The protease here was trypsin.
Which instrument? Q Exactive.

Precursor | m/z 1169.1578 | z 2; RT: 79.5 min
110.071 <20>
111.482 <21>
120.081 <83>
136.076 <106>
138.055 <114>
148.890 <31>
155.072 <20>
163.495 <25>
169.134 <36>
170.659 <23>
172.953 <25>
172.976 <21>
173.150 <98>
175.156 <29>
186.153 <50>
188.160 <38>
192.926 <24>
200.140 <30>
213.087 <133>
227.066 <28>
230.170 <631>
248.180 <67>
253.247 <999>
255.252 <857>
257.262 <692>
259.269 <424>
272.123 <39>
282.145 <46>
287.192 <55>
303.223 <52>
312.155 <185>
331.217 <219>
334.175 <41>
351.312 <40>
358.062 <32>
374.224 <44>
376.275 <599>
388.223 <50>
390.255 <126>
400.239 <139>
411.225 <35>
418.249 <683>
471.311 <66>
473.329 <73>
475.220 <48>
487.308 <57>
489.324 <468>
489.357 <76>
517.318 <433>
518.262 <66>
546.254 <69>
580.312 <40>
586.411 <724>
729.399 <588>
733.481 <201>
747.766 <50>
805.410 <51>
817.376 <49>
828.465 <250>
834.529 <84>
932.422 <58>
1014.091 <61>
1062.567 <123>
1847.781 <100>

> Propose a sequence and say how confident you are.
[TMT6plex]-TSVPDVYAVGDVATFPLK[TMT6plex] (99%)

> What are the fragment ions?
| m/z | ion |
|---|---|
| 376.275 | y(1) |
| 489.357 | y(2) |
| 586.411 | y(3) |
| 733.481 | y(4) |
| 834.529 | y(5) |
| 331.217 | b(1) |
| 418.249 | b(2) |
| 517.318 | b(3) |
| 729.399 | b(5) |
| 828.465 | b(6) |
| 1062.567 | b(8) |
| 400.239 | b(2)-H2O |
| 303.223 | a(1) |
| 390.255 | a(2) |
| 489.324 | a(3) |
| 213.087 | int PD |
| 272.123 | int VGD |
| 312.155 | int VPD |
| 334.175 | int VYA |
| 411.225 | int VPDV |
| 475.220 | int PDVY |
| 546.254 | int PDVYA |
| 120.081 | immonium F |
| 136.076 | immonium Y |
| 230.170 | whole tag |